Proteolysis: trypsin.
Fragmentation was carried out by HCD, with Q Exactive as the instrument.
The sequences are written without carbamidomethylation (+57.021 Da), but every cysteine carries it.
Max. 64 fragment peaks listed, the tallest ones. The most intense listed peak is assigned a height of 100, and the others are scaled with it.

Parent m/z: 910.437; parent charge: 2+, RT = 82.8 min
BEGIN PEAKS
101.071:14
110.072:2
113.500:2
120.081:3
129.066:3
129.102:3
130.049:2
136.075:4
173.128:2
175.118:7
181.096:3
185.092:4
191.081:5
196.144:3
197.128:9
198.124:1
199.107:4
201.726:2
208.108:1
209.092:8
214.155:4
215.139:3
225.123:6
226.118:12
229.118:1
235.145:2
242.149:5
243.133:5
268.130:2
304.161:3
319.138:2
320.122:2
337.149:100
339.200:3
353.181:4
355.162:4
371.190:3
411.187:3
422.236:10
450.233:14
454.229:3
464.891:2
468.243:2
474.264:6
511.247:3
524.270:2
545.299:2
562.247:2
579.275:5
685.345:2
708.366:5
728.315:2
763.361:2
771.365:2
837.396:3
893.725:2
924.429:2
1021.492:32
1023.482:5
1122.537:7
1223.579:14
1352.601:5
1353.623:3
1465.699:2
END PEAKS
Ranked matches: {"EPQLETTPSEYAGLER": 0.99}
Modified residues: none | Intensity explained: 78% | Bonds covered: 12 of 15 | Precursor neutral mass: 1818.859 Da
Marked peaks: 101.071 (Q immonium), 129.066 (int. AG), 136.075 (Y immonium), 175.118 (y1+), 185.092 (int. PS), 198.124 (int. PQ-CO), 199.107 (a2+), 209.092 (b2-H2O+), 214.155 (int. QL-CO), 215.139 (int. LE-CO), 225.123 (int. LE-H2O), 226.118 (int. PQ), 242.149 (int. QL), 243.133 (int. LE), 304.161 (y2+), 337.149 (b3-H2O+), 339.200 (int. PQL), 353.181 (int. QLE-H2O), 355.162 (b3+), 371.190 (int. QLE), 450.233 (b4-H2O+), 468.243 (b4+), 474.264 (y4+), 511.247 (y9++), 545.299 (y5+), 579.275 (b5-H2O+), 708.366 (y6+), 837.396 (y7+), 924.429 (y8+), 1021.492 (y9+), 1122.537 (y10+), 1223.579 (y11+), 1352.601 (y12+), 1465.699 (y13+)